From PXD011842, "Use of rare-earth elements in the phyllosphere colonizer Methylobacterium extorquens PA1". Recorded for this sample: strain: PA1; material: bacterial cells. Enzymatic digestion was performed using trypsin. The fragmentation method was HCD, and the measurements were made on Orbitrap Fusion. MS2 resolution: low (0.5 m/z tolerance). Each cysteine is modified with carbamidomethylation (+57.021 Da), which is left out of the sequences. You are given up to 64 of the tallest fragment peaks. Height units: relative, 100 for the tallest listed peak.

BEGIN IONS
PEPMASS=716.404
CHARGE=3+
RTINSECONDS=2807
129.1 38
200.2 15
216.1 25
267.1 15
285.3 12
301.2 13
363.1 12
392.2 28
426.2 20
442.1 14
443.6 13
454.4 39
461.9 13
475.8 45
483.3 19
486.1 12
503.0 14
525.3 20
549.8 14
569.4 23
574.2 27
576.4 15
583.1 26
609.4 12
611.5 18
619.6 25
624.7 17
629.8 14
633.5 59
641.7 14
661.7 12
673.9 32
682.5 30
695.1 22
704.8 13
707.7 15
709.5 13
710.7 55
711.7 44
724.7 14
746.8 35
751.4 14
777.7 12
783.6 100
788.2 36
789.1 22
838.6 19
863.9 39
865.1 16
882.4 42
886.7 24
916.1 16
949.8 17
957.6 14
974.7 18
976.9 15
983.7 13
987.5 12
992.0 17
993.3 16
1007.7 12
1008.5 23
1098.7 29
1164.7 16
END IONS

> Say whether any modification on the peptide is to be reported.
The answer is no.

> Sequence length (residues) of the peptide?
A total of 20 residues.

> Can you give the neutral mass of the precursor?
2146.190 Da, which is the difference m/z − 1.00728 multiplied by 3.

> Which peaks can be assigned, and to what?
454.4: y4+
569.4: y5+ +D
285.3: y5++
682.5: y6+ +L
783.6: y7+ +T
882.4: y8+ +V
442.1: y8++
983.7: y9+ +T
1098.7: y10+ +D
549.8: y10++
974.7: y18++
200.2: b2+ +KA
475.8: b9++
525.3: b10++ +V
1164.7: b11+ +D
583.1: b11++
633.5: b12++ +T
916.1: b17++
624.7: b12-H2O++
724.7: b14-H2O++
838.6: b16-H2O++
673.9: y19+++ or b13-H2O++
710.7: p-H2O+++

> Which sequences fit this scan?
KAAVRPDLVVDTVTLDHAAR, 99%

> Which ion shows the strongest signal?
The peak at m/z 783.6 is y7+: the last 7 residues (TLDHAAR), charge 1+.

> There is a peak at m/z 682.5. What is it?
At m/z 682.5: y6+, corresponding to the last 6 residues (LDHAAR), charge 1+.

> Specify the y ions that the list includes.
y4, y5, y6, y7, y8, y9, y10 and y18.